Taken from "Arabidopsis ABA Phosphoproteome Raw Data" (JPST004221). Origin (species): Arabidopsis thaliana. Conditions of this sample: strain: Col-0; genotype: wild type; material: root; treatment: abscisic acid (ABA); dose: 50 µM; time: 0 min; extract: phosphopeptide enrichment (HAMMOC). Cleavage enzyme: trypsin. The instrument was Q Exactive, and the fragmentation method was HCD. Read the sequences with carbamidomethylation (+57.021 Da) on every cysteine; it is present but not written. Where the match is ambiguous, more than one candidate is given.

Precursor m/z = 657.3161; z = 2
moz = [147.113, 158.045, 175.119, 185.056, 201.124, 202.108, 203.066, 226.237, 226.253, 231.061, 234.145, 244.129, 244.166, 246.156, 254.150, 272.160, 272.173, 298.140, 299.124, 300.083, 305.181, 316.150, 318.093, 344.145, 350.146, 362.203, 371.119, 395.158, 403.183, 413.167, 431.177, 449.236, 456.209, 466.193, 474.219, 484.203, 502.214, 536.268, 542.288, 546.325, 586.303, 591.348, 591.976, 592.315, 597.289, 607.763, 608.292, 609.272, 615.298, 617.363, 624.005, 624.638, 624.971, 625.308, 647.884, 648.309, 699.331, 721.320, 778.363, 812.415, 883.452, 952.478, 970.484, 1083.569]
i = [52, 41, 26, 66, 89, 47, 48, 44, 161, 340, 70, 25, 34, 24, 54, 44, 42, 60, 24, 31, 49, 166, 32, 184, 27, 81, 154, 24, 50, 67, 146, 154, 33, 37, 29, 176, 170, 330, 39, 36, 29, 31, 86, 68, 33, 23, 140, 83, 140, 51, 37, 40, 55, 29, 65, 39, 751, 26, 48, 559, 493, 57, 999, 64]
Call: N(deam)DISALYSSGASK (secure)
Calculated monoisotopic mass: 1312.6147 Da
Precursor error: +2.3 ppm
Matched intensity: 76%
Bonds covered: 11 of 12
Order not shown by the fragments: N1-D2
Ion assignments: 147.113 y1; 201.124 internal IS; 203.066 a2; 231.061 b2; 234.145 y2; 254.150 internal ISA-H2O; 272.160 internal ISA; 305.181 y3; 316.150 a3; 344.145 b3; 362.203 y4; 395.158 internal YSSG; 403.183 a4; 413.167 b4-H2O; 431.177 b4; 449.236 y5; 474.219 a5; 484.203 b5-H2O; 502.214 b5; 536.268 y6; 542.288 y11^2+; 597.289 b6-H2O; 615.298 b6; 648.309 precursor-H2O^2+; 699.331 y7; 778.363 b7; 812.415 y8; 883.452 y9; 952.478 y10-H2O; 970.484 y10; 1083.569 y11